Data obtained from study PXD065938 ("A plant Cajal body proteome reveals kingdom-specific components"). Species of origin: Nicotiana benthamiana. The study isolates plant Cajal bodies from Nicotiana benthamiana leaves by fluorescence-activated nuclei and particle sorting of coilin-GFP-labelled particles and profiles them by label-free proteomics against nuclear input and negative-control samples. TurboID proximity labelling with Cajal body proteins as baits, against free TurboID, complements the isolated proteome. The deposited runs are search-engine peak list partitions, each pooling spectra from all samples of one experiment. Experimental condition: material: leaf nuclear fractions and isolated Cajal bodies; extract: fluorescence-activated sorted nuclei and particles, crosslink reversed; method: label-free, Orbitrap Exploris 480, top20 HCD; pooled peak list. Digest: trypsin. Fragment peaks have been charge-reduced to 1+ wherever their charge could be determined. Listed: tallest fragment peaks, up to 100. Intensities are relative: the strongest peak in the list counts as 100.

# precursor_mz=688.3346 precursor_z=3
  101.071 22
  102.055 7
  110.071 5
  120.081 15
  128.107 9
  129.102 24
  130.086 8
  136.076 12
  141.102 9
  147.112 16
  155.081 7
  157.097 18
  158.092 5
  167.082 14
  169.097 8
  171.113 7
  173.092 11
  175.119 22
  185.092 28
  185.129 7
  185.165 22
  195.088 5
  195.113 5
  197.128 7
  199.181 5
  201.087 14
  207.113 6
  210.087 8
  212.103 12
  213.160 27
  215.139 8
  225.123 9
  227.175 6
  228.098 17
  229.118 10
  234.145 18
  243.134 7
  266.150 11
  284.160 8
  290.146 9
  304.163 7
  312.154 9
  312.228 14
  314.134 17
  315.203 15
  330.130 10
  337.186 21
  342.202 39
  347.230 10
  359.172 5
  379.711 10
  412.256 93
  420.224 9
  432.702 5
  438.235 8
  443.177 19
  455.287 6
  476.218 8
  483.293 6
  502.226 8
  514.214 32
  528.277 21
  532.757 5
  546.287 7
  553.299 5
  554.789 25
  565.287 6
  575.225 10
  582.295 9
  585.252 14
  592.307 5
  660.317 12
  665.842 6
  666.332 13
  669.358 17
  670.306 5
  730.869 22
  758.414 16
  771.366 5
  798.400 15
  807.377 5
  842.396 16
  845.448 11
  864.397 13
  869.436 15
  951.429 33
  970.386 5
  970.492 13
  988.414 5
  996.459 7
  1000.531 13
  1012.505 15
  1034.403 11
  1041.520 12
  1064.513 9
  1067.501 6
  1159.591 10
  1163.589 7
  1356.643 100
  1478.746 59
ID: (ac)-AAEEAAPPAATATAEGEAPPAK, 0.90
Chemical formula: C88H139N23O34 | Calculated mass: 2061.9855 Da | Error: -1.7 ppm | Explained intensity: 37% | Backbone bonds with an ion: 14 of 21 | Stretches of unproven order: A1-A2, P7-T11, G16-E17, P20-A21
Identified fragments:
412.26	y4
1478.75	y16
514.21	b5
185.09	b2
129.10	y1-H2O
730.87	y16-H2O(2+)
337.19	AAPP internal
443.18	b4
157.10	a2
314.13	b3
669.36	y7
147.11	y1
869.44	y9
315.20	y3
798.40	y8
585.25	b6
167.08	b2-H2O
970.49	y10
1041.52	y11
266.15	APP internal
330.13	AEE internal
130.09	y1-NH3
438.24	PPAAT internal
102.06	E immonium
483.29	y5